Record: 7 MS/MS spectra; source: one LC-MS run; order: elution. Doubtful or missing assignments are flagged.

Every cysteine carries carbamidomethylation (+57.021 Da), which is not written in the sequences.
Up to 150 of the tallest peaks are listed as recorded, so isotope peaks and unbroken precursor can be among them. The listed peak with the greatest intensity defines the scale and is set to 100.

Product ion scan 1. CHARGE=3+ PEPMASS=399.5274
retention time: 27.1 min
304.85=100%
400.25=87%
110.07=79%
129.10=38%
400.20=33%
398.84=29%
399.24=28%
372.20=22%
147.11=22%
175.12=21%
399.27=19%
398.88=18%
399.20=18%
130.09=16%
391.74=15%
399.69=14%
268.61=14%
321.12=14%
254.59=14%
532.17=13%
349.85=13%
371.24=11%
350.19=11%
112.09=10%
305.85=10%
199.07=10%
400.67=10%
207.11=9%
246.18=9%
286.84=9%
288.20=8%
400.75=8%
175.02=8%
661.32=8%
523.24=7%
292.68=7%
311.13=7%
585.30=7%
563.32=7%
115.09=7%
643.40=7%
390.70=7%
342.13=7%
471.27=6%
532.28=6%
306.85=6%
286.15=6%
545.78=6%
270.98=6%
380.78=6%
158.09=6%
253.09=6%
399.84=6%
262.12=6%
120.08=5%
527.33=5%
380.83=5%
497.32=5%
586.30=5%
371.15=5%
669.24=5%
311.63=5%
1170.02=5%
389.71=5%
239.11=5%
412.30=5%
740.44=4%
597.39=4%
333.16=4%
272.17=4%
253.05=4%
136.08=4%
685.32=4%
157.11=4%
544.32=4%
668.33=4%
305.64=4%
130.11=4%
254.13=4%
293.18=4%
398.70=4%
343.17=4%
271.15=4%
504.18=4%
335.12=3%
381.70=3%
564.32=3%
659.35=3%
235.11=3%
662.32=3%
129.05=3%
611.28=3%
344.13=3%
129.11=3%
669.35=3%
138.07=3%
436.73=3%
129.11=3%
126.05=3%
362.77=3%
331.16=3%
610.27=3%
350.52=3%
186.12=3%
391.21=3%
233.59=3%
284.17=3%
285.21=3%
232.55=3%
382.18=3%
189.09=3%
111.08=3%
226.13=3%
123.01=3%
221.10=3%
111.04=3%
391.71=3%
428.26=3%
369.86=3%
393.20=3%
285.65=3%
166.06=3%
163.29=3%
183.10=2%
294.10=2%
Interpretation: unidentified

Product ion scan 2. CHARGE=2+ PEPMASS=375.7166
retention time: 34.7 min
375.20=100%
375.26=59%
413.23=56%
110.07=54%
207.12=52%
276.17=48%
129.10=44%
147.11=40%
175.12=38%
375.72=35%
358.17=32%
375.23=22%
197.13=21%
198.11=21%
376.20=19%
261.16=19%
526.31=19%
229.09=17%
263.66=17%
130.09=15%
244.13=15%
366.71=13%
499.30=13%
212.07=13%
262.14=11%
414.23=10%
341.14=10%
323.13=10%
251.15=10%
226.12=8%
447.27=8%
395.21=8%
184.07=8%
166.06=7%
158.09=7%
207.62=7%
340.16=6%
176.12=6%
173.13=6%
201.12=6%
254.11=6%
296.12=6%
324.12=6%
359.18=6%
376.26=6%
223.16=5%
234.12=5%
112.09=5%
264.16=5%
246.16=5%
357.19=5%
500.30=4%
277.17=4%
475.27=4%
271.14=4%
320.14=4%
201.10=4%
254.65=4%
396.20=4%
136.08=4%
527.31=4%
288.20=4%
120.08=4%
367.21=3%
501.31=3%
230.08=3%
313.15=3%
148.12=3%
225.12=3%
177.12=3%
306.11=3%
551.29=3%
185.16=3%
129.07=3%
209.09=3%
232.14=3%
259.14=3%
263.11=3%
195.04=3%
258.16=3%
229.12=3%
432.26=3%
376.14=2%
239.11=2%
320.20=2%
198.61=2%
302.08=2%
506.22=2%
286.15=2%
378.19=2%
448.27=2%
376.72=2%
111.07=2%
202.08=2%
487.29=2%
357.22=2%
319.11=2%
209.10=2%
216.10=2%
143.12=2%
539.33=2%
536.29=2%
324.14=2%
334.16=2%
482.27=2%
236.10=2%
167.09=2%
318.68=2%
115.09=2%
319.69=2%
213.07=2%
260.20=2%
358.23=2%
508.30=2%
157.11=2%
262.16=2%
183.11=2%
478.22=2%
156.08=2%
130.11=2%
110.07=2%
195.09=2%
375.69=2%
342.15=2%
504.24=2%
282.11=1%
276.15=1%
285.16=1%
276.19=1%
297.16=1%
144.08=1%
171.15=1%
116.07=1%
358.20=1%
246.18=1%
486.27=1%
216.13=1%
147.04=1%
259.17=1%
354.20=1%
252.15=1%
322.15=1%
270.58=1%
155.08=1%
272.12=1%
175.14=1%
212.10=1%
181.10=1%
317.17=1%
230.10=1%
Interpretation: no peptide assigned

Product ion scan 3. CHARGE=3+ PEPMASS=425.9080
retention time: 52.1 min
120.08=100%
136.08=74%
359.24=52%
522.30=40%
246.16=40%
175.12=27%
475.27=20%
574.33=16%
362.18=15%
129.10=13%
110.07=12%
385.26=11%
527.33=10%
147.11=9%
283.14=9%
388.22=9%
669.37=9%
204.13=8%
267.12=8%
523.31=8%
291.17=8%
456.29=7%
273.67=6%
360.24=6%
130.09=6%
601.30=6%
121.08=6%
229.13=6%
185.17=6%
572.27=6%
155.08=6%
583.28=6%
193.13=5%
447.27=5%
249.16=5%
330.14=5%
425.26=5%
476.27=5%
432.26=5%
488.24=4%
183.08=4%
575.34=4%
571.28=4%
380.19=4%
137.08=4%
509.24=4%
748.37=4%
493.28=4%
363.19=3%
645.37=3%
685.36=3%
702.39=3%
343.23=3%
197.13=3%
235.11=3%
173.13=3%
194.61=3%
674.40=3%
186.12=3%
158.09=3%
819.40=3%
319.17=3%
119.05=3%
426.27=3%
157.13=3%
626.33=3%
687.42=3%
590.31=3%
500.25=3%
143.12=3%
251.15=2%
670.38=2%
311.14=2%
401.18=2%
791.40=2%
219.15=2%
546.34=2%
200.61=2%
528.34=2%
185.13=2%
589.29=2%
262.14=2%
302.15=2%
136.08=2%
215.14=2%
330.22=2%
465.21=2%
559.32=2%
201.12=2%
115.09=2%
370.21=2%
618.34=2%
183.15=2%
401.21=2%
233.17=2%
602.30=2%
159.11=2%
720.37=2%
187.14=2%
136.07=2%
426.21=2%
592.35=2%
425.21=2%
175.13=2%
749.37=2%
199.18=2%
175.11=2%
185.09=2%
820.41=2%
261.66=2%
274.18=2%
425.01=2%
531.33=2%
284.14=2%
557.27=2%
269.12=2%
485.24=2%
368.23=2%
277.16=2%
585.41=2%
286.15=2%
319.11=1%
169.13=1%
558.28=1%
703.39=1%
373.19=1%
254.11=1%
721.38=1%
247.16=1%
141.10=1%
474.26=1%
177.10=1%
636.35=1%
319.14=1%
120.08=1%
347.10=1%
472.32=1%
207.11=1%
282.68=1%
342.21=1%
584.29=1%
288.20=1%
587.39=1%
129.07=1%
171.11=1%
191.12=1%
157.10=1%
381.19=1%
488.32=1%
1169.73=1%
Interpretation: not identified

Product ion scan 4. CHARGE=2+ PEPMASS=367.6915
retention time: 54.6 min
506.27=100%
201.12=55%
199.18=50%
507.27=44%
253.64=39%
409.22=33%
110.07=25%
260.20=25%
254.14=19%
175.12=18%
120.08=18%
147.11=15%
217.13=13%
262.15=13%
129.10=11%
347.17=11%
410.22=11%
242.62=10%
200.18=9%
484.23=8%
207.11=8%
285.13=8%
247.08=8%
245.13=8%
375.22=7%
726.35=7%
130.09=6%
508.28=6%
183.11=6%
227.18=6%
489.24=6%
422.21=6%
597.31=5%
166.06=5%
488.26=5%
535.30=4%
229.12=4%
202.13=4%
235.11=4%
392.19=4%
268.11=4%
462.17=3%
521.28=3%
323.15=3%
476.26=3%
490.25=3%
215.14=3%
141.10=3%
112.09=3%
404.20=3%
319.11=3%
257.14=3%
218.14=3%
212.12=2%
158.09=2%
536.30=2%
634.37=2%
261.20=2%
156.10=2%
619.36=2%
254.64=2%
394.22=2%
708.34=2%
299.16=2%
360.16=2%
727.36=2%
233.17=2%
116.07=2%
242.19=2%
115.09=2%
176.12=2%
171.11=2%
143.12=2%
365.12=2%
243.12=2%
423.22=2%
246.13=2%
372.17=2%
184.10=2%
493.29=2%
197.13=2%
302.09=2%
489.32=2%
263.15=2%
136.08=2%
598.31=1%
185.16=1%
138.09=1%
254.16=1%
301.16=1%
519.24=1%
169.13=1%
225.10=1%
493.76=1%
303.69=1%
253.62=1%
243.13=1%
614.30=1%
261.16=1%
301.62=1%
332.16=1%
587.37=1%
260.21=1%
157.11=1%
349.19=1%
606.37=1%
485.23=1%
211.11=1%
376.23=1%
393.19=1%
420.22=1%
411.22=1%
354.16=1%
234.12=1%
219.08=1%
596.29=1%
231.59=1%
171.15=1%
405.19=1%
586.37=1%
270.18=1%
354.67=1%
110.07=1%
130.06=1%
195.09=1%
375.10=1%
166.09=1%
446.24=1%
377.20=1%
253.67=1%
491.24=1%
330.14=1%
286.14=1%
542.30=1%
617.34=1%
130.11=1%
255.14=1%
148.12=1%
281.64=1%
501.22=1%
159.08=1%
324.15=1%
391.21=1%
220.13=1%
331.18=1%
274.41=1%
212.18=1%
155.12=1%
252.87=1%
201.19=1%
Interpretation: unidentified

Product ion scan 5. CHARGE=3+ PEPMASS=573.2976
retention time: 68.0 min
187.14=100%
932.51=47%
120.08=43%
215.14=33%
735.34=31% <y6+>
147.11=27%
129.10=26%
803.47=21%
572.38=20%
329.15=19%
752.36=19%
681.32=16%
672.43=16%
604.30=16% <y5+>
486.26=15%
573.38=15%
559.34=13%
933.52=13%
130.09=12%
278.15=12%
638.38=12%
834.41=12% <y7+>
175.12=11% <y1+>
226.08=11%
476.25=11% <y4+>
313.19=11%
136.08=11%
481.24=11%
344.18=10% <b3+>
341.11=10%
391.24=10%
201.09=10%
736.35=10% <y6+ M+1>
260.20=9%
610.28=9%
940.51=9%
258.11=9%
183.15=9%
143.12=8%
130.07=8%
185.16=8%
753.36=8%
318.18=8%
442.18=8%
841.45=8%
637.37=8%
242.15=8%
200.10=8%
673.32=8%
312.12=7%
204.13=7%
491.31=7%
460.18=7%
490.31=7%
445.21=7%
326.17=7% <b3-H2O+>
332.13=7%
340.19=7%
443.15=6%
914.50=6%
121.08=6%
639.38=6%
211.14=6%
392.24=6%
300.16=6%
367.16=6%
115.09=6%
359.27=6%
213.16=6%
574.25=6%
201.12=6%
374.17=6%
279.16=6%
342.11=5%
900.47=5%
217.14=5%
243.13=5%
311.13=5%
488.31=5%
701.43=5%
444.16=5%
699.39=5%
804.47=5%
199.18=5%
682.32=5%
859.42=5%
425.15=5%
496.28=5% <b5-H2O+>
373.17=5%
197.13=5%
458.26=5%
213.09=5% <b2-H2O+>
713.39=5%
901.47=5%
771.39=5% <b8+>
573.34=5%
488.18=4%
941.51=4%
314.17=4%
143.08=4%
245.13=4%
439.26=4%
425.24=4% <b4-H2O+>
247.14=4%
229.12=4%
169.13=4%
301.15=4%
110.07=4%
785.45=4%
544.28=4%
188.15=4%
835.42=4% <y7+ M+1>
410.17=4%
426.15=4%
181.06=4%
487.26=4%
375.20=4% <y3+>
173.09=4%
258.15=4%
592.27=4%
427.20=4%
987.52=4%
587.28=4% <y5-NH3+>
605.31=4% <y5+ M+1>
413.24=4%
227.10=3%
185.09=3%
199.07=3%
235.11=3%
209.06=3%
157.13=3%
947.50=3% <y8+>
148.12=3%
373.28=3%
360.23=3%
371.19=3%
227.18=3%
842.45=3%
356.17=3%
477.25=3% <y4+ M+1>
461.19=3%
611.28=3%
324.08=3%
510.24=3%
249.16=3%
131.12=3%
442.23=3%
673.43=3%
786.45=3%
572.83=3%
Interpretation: ETLVAAGELVMQTAER
P(correct): 0.90
Not ruled out: none in contention
Modifications: none
Probable co-eluting peptide: TLEMLAEVIK, charge 2, m/z 573.83; its peaks: y1+ 147.11, b2+ 215.14, y2+ 260.20, y3+ 359.27, y4+ 488.31, y5+ 559.34, y6+ 672.43, y7+ 803.47, y8+ 932.51

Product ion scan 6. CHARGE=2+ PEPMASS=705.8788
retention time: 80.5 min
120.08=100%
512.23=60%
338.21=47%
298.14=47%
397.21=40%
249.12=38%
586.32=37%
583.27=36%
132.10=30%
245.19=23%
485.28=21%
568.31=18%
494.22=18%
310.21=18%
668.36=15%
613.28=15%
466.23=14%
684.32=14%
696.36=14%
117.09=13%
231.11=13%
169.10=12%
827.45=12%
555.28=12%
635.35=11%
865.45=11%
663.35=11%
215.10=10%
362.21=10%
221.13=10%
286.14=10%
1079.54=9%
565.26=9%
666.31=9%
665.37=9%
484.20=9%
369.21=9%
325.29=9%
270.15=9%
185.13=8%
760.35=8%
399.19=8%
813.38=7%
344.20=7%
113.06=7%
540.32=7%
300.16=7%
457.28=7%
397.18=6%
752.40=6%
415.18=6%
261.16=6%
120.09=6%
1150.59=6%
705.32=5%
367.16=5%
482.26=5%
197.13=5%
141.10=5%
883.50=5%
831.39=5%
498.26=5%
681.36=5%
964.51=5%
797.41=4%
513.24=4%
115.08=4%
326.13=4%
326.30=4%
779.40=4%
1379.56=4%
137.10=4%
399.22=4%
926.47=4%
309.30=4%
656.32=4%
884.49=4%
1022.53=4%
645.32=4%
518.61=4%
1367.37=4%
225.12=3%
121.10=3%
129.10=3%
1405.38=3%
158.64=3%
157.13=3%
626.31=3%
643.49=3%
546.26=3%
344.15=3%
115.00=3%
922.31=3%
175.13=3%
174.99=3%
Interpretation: not identified

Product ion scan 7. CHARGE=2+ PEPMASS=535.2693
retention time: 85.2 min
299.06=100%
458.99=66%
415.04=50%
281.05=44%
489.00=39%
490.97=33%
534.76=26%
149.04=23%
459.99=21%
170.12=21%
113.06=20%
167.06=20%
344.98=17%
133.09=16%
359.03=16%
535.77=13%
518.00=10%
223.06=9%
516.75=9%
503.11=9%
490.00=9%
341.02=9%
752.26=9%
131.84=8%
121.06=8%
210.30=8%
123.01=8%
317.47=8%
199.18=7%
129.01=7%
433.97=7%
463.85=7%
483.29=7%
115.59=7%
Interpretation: no reliable match

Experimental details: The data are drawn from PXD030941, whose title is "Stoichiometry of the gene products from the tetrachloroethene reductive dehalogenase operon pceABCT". The sample was prepared from Dehalobacter restrictus. Digest: trypsin. Run on Orbitrap Exploris 480, fragmented with HCD.